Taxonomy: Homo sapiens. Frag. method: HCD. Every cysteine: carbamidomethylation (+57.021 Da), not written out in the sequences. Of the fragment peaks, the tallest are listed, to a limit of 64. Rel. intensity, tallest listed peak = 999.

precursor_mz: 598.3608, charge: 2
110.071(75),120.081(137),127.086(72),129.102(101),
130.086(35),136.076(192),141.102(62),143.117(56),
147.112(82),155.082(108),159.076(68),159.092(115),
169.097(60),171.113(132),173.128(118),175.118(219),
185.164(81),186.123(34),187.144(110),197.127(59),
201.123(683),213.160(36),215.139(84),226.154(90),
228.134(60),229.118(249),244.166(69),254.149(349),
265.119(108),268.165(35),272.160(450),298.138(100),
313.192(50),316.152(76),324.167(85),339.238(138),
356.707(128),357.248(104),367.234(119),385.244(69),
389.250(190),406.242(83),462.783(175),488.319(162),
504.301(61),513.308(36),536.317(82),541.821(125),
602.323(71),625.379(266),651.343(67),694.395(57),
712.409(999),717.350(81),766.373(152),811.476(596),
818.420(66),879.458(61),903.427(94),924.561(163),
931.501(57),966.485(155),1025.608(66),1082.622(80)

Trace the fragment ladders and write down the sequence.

The precursor ion at m/z 598.3608 carries charge 2+, so its neutral mass is 1194.707 Da.

Take water plus a proton (19.018) as the start and read the y series from the C-terminus:
y1 175.118: +156.100 = R
y3 389.250: +214.132 = a gap, perhaps L/I + T
y4 488.319: +99.069 = V
y5 625.379: +137.060 = H
y6 712.409: +87.030 = S
y7 811.476: +99.067 = V
y8 924.561: +113.085 = L/I
y9 1025.608: +101.047 = T
y10 1082.622: +57.014 = G
Step from the final y ion to the whole peptide (MH+): 113.09 = L/I

Take a proton (1.007) as the start and read the b series from the N-terminus:
b2 171.113: +170.106 = a gap, perhaps A + V, or G + L/I
b3 272.160: +101.047 = T
b4 385.244: +113.084 = L/I

Together the steps give LGTLVSHV(214.132 Da)R, with each open stretch written as its mass. Leu and Ile weigh the same, so both are written L.

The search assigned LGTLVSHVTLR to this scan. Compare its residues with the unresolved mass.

214.132 = TL (calculated 214.132)
The whole peptide comes to 1194.708 Da, against 1194.707 measured.

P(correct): 0.99
Matched peaks:
imm. H	110.07
a2	143.12
internal-GT	159.08
b2	171.11
internal-VT-28	173.13
y1	175.12
internal-LV-28	185.16
internal-TL-28	187.14
internal-TL-18	197.13
internal-VT	201.12
internal-LV	213.16
internal-TL	215.14
a3	244.17
b3-18	254.15
b3	272.16
y5^2	313.19
internal-VSH	324.17
y6^2	356.71
a4	357.25
b4-18	367.23
b4	385.24
y3	389.25
y7^2	406.24
y8^2	462.78
y4	488.32
y9-18^2	504.30
y9^2	513.31
y10^2	541.82
y5	625.38
y6-18	694.40
y6	712.41
y7	811.48
y8	924.56
y9	1025.61
y10	1082.62